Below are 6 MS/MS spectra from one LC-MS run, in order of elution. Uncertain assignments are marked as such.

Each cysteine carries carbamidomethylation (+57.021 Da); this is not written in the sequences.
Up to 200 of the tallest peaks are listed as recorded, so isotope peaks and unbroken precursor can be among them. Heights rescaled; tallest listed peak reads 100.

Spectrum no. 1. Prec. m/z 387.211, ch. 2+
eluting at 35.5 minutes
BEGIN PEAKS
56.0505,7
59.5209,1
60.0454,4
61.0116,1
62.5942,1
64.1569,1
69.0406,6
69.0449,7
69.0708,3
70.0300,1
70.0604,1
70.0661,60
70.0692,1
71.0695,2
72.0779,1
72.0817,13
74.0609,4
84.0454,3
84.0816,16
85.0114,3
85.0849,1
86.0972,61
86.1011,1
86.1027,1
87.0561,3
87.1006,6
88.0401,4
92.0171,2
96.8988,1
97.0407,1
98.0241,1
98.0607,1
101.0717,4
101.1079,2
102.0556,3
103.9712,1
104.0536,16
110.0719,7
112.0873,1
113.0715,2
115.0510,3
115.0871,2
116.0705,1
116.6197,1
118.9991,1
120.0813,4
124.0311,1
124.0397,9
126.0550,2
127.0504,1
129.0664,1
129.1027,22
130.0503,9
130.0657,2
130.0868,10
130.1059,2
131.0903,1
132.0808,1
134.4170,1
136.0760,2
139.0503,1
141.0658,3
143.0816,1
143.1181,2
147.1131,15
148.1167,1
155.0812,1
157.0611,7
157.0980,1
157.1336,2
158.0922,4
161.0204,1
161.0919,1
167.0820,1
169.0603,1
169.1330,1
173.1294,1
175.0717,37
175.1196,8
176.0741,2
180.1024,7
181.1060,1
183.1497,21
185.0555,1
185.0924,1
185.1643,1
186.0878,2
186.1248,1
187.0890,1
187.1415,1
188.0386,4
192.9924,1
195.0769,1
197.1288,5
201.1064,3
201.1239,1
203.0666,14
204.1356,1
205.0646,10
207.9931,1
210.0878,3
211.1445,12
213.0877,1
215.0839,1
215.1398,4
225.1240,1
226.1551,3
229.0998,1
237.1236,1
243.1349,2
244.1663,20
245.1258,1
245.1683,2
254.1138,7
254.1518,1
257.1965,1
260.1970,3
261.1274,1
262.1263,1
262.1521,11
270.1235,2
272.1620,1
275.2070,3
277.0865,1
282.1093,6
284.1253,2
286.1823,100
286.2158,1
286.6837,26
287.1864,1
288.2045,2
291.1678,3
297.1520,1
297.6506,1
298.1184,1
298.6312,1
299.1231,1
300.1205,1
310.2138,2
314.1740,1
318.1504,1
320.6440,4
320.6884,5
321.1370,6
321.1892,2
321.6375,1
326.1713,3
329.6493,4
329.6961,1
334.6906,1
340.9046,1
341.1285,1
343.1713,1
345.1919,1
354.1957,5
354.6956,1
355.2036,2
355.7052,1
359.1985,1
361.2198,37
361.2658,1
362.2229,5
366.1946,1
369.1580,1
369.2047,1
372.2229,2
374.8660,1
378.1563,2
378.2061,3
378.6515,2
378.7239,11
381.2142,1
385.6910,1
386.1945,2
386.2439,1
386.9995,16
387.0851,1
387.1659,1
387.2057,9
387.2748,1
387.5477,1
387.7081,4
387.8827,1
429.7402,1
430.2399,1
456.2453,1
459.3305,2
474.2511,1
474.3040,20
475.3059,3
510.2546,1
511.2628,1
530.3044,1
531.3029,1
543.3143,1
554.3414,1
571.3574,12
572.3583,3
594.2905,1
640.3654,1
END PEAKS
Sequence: not identified

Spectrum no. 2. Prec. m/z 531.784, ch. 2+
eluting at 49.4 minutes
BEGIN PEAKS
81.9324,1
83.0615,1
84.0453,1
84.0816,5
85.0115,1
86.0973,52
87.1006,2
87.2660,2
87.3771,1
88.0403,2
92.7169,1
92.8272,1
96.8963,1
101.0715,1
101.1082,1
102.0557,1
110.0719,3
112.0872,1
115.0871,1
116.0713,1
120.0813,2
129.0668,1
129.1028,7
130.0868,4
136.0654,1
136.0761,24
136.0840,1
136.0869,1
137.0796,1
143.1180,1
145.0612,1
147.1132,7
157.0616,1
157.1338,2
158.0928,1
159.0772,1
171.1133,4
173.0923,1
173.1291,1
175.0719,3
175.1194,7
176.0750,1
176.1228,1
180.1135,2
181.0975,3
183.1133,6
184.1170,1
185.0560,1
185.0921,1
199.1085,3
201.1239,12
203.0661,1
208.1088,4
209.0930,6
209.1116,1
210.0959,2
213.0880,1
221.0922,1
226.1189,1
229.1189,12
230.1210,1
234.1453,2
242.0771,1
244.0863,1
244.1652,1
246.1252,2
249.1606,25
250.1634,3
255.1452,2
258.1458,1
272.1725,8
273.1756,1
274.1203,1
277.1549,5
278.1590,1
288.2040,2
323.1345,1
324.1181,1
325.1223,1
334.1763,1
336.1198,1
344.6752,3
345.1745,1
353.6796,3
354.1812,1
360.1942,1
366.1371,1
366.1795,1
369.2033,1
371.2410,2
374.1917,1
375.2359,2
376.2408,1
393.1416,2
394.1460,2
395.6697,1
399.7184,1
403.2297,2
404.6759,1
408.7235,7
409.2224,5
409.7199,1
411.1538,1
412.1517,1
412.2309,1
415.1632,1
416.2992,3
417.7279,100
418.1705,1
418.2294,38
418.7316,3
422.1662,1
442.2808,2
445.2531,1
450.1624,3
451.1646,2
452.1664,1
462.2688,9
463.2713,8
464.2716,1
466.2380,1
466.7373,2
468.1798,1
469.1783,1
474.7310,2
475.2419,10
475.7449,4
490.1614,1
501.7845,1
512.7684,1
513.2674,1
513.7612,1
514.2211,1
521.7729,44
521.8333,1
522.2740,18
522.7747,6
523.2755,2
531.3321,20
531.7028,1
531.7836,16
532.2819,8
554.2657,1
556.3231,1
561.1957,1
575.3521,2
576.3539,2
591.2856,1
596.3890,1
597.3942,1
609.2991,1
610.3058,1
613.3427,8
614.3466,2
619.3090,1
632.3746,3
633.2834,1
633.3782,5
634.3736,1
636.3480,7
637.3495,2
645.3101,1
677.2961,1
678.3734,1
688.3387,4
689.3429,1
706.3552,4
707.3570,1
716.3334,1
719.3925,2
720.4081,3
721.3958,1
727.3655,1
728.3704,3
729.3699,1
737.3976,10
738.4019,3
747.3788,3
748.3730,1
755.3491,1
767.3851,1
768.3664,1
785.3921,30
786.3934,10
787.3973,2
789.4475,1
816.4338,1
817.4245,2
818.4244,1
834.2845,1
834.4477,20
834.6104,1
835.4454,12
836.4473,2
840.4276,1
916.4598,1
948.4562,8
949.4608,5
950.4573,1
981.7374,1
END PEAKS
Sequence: not identified

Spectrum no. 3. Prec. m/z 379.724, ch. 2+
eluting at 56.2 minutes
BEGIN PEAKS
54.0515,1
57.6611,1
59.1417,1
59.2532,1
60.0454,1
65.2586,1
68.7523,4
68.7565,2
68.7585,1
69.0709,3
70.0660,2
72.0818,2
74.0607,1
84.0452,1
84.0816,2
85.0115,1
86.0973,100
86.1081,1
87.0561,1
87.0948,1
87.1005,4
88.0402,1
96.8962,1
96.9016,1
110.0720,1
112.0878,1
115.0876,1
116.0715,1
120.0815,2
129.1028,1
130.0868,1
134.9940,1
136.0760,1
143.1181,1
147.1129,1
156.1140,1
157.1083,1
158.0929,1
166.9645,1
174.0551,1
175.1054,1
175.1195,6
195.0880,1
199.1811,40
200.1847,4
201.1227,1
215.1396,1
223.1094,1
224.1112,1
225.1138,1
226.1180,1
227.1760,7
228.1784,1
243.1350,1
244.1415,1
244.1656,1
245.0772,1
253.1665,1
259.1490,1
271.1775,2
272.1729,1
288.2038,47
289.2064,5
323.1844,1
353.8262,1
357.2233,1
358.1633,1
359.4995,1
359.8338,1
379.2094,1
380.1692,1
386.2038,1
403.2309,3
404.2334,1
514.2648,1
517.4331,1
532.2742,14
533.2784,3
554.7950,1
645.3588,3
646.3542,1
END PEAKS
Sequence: ILENAAK [65%] or IIAQGEK [10%] or something unlisted [25%]
The fragments do not clearly separate these candidates.
Annotation (top candidate):
imm. E-18	84.0452
imm. K-17	84.0816
imm. L/I	86.0973
imm. N	87.0561
y1-18	129.1028
y1-17	130.0868
y1	147.1129
a2	199.1811
a2 isotope	200.1847
y2-17	201.1227
int. LE-28	215.1396
b2	227.1760
b2 isotope	228.1784
int. LE	243.1350
y3-18	271.1775
y6^2+	323.1844
y4-17	386.2038
y4	403.2309
y4 isotope	404.2334
y5-18	514.2648
y5	532.2742
y5 isotope	533.2784
y6	645.3588

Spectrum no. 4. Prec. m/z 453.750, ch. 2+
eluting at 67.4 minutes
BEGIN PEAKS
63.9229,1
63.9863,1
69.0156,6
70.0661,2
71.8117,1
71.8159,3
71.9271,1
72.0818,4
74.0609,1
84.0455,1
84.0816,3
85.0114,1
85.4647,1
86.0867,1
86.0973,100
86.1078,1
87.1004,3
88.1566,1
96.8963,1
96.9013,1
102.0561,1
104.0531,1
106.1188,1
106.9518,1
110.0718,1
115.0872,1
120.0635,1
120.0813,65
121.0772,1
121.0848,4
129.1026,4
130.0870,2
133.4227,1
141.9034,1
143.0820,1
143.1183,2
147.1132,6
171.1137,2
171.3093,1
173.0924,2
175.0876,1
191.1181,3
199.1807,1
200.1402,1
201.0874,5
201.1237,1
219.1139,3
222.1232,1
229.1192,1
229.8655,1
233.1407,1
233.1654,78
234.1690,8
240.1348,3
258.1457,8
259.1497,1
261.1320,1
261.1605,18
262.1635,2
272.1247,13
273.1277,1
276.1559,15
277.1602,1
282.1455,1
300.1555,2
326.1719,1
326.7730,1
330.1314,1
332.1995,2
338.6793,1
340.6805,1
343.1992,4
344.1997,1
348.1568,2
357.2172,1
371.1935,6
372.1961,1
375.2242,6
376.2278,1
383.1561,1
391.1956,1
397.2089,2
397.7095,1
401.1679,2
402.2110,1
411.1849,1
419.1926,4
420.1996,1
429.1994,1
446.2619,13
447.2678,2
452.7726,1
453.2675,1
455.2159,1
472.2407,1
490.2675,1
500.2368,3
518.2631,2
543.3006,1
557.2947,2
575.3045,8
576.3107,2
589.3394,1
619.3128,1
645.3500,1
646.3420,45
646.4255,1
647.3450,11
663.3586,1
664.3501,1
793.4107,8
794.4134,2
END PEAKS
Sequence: IFQELEK [70%] or LAFEVAEK [10%] or something unlisted [20%]
The fragments do not clearly separate these candidates.
Annotation (top candidate):
imm. E-18	84.0455
imm. K-17	84.0816
imm. L/I	86.0973
imm. L/I isotope	87.1004
imm. E	102.0561
imm. F	120.0813
imm. F isotope	121.0848
y1-18	129.1026
y1-17	130.0870
y1	147.1132
a2	233.1654
a2 isotope	234.1690
y2-18	258.1457
y2-18 isotope	259.1497
b2	261.1605
b2 isotope	262.1635
y2	276.1559
y2 isotope	277.1602
int. QEL	371.1935
int. QEL isotope	372.1961
y6^2+	397.2089
y6^2+ isotope	397.7095
a4	490.2675
int. QELE	500.2368
b4	518.2631
y5	646.3420
y5 isotope	647.3450
y6	793.4107
y6 isotope	794.4134

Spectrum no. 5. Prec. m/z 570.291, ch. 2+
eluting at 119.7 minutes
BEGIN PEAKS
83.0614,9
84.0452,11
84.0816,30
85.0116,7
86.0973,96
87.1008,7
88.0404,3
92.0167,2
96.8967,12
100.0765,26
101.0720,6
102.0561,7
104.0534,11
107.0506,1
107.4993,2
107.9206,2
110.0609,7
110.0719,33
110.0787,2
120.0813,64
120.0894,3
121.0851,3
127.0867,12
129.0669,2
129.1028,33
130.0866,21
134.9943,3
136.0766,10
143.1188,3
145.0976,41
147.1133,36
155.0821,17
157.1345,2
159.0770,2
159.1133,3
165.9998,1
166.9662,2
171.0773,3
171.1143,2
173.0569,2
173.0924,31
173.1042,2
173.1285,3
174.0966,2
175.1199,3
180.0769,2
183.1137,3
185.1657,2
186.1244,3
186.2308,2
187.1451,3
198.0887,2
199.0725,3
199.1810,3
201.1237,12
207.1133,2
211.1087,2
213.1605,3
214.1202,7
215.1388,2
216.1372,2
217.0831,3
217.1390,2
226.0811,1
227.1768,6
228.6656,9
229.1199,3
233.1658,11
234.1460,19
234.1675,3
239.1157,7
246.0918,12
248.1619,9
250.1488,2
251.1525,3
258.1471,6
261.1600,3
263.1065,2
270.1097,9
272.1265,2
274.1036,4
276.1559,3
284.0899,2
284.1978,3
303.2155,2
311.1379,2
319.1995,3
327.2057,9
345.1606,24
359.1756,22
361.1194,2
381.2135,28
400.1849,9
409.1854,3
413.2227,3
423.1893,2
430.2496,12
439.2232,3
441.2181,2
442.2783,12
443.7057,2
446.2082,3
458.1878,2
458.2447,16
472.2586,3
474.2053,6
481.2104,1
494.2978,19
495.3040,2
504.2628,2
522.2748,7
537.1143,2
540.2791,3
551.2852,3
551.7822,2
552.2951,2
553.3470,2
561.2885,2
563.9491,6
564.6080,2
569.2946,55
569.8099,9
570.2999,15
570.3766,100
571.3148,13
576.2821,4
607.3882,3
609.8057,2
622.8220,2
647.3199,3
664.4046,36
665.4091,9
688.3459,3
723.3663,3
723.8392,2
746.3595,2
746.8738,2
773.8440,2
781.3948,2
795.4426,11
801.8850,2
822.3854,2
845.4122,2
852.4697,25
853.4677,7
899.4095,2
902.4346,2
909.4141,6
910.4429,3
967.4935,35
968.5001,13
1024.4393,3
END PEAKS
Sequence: unknown

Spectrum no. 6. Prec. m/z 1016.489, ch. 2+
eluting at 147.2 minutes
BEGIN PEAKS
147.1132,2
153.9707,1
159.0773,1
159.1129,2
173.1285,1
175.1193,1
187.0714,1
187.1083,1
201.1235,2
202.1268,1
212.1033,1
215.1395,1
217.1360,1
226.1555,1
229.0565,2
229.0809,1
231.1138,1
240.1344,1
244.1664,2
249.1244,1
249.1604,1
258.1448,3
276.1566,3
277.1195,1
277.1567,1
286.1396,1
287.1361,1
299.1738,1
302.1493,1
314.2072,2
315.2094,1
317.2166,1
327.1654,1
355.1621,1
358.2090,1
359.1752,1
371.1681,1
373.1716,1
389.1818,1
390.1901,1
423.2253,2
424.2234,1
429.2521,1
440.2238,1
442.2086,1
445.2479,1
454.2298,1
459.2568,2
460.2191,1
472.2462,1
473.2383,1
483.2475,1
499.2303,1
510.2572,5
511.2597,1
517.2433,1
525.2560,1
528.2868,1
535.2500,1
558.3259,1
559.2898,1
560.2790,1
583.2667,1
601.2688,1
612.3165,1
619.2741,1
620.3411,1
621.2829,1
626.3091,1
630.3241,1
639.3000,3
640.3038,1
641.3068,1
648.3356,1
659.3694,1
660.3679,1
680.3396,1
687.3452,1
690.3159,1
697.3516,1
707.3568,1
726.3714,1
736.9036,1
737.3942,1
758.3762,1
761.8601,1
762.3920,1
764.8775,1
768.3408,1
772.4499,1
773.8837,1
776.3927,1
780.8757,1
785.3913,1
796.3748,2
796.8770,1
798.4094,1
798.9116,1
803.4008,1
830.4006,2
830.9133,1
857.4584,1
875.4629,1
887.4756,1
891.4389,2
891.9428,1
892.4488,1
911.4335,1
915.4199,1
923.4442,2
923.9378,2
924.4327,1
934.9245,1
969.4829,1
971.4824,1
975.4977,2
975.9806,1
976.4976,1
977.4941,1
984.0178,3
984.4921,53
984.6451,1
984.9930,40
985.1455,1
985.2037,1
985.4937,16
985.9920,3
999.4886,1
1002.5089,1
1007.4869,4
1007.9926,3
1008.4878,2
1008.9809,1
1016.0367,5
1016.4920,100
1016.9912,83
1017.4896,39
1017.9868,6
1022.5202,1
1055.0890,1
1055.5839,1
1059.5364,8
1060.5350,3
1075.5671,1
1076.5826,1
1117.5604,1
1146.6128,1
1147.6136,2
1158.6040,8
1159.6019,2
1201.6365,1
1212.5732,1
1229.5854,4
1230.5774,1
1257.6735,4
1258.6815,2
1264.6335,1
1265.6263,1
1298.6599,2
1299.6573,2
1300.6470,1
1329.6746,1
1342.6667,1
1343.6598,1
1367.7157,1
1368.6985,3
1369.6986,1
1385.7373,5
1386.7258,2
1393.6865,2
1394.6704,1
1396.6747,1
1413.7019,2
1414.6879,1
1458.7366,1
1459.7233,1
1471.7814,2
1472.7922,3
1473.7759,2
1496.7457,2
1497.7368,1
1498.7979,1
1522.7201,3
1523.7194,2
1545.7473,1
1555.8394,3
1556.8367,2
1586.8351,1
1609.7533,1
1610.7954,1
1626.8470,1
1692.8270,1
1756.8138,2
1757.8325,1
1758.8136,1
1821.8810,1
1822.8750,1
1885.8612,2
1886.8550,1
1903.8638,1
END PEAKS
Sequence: not identified

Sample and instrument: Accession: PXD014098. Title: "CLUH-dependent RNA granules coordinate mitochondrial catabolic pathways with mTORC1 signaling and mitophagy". Species: Mus musculus. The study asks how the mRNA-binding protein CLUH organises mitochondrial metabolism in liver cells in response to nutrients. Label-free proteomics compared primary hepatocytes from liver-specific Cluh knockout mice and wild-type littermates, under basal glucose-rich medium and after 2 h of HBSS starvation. Recorded for this sample: material: primary hepatocytes; genotype: liver-specific Cluh knockout. Digestion of the proteins employed trypsin. Instrument = Q Exactive; fragmentation = HCD.